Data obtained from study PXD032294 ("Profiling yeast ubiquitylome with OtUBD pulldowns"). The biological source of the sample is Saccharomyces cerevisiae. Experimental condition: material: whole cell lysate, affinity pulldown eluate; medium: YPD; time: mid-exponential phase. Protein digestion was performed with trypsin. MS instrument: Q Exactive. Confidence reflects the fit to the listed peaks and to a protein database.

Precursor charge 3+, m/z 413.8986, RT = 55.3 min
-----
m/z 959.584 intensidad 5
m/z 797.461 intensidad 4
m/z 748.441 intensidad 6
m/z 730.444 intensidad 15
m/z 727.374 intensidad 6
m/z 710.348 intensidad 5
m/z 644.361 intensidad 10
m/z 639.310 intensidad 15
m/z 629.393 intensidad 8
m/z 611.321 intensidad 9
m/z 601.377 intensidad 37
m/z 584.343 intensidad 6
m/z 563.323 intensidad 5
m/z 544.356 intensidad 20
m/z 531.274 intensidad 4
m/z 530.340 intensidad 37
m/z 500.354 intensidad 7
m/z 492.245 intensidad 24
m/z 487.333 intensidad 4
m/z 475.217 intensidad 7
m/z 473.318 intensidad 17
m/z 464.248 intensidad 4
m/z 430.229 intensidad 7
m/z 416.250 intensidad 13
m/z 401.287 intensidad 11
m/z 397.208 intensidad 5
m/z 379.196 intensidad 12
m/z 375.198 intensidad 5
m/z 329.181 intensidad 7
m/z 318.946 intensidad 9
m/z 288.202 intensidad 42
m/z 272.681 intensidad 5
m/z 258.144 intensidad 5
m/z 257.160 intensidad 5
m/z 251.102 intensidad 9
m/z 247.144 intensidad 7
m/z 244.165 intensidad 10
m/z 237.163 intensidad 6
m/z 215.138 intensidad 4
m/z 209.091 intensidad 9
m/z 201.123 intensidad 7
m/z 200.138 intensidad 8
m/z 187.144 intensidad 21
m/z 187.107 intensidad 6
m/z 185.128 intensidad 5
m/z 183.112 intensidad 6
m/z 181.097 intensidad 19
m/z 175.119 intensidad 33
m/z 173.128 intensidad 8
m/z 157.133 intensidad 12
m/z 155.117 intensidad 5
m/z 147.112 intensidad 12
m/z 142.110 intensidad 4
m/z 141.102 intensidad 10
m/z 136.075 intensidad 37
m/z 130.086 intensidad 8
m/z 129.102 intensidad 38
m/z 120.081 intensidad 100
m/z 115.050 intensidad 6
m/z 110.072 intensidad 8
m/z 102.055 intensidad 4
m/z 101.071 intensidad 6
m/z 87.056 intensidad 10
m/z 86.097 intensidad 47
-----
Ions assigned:
mz,ion
175.119,y1
288.202,y2
530.340,y3
601.377,y4
748.441,y5
200.138,b2
329.181,b3
492.245,b4
639.310,b5
710.348,b6
257.160,y3-NH3++
183.112,b2-NH3
475.217,b4-NH3
464.248,a4
611.321,a5
86.097,L/I immonium
102.055,E immonium
120.081,F immonium
136.075,Y immonium
Candidate: KAEYFAK[GG]LR, 90%
Precursor mass error: -2.6 ppm
Explained intensity: 51%
Cleavages seen: 7 of 8
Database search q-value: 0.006
Source protein: Large ribosomal subunit protein uL10 (RPP0, P05317)
Protein's organism: Saccharomyces cerevisiae
Residues the ladder does not order: K1-A2